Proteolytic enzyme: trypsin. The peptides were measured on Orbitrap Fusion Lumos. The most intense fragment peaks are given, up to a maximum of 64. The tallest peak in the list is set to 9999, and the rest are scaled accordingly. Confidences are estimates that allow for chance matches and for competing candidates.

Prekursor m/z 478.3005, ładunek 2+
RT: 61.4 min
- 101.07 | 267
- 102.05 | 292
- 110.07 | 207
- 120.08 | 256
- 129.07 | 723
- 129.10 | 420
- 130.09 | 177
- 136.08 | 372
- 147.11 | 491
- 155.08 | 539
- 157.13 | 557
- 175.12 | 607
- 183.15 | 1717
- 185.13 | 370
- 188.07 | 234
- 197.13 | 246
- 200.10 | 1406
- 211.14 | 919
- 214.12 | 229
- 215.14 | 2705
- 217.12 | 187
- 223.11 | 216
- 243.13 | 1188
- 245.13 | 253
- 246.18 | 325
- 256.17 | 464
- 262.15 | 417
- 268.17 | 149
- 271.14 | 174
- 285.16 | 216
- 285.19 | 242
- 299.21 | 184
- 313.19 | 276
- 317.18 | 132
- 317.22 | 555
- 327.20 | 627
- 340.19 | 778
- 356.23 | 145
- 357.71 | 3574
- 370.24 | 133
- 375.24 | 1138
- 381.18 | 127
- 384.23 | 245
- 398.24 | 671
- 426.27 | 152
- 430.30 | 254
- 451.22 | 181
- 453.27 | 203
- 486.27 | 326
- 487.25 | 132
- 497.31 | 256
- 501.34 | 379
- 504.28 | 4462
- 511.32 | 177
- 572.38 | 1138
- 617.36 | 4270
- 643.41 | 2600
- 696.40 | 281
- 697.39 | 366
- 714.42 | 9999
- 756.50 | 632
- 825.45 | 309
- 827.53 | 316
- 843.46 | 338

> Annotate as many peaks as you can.
- y(1) +K, 147.11
- y(2) +V, 246.18
- y(3) +A, 317.22
- y(4) +I, 430.30
- y(5) +A, 501.34
- y(6) +A, 572.38
- y(7) +A, 643.41
- y(8) +L, 756.50
- y(9) +A, 827.53
- b(2) +GA, 129.07
- b(3) +A, 200.10
- b(4) +L, 313.19
- b(5) +A, 384.23
- y(1)-H2O, 129.10
- y(1)-NH3, 130.09
- y(3)-H2O, 299.21
- a(2), 101.07
- a(4), 285.19
- a(5), 356.23

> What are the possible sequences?
GAALAAAIAVK (very high)
Probable second peptide in the scan: LEPLEISR (2+, m/z 478.77): y(1) 175.12, b(2) 243.13, y(2) 262.15, b(3) 340.19, y(3) 375.24, b(4) 453.27, y(4) 504.28, y(5) 617.36, y(6) 714.42, y(7) 843.46